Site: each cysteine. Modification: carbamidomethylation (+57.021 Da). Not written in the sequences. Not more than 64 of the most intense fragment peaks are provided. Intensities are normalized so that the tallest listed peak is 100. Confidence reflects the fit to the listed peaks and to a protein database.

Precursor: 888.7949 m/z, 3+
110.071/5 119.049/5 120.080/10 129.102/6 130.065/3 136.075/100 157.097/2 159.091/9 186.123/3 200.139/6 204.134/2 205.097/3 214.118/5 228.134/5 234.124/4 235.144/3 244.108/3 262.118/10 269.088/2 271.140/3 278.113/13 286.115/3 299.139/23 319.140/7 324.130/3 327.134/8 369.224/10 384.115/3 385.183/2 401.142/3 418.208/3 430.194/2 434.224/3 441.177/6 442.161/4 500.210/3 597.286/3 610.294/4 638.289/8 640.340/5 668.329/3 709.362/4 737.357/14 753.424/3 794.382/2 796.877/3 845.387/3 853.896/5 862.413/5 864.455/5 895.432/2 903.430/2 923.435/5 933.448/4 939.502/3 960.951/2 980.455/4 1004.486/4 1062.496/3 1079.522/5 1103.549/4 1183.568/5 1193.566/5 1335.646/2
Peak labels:
mz,ion
110.071,immonium H
129.102,y1-H2O
186.123,y2-H2O
204.134,y2
434.224,y4
668.329,b13++
845.387,y8-NH3
862.413,y8
864.455,b8
933.448,y9
1004.486,y10
1103.549,y11
1335.646,b13
Interpretation: VSVHDVINPSTGELIVAAGEEITEGK, 0.90
Monoisotopic mass: 2663.3654 Da; Error: -0.9 ppm; Explained intensity: 12%; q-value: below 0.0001; Protein match: DNA-directed RNA polymerase subunit beta' (rpoC, A0A2G9IHY2); Neutral mass: 2663.363 Da; Stretches of unproven order: V1-N8, P9-E13, G19-I22, T23-E24, G25-K26

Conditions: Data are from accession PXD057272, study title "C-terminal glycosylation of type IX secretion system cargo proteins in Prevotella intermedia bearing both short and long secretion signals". The sample was prepared from Prevotella intermedia ATCC 25611 = DSM 20706. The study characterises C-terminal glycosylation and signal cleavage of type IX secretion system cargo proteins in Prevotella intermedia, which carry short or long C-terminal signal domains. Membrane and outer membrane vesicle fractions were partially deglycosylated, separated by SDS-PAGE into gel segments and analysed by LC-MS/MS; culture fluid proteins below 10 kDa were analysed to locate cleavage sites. Sample details: strain: ATCC 25611; medium: brain-heart infusion and tryptic soy broth with hemin, vitamin K and cysteine; time: 24 h growth. Proteins were proteolysed with trypsin. The peptides were measured on Orbitrap Fusion Lumos.